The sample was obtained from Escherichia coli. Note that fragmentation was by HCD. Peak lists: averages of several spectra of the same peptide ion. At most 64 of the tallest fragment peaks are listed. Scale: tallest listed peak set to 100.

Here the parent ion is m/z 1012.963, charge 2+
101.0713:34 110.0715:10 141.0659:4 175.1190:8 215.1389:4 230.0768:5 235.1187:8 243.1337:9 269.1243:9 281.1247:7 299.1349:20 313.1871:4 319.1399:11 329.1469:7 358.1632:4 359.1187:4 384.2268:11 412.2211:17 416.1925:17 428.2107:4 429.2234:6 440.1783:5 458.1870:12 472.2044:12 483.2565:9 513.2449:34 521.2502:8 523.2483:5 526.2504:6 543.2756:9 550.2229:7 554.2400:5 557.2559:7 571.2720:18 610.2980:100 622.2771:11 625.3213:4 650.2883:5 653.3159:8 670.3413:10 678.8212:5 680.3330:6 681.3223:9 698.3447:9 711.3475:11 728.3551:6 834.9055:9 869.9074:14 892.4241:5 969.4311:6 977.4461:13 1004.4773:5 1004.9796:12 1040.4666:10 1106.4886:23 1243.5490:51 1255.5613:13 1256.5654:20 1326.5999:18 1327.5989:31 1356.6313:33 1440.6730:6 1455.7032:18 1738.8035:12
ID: ASQPSN[Deamidated]IASQAEETPPPHY
How sure: 0.70
Next best: ASQPSNIASQ[Deamidated]AEETPPPHY (0.30)
Protein: Protein SlyX (slyX, P0A8R4)
Residues: 54-72
Organism: Escherichia coli
Ions assigned, taking the likeliest candidate: 101.07 (imm(Q)) | 110.07 (imm(H)) | 141.07 (b2-H2O+) | 269.12 (b3-H2O+) | 319.14 (y2+) | 329.15 (QAE internal) | 416.19 (y3+) | 429.22 (PPPH internal) | 458.19 (QAEE internal) | 513.24 (y4+) | 571.27 (PSN[Deamidated]IAS internal) | 610.30 (y5+) | 681.32 (b7-H2O+) | 711.35 (y6+) | 869.91 (y16++) | 969.43 (y8+) | 977.45 (y18++) | 1040.47 (y9+) | 1255.56 (y11+) | 1256.57 (y11+ isotope) | 1326.60 (y12+) | 1738.80 (y16+)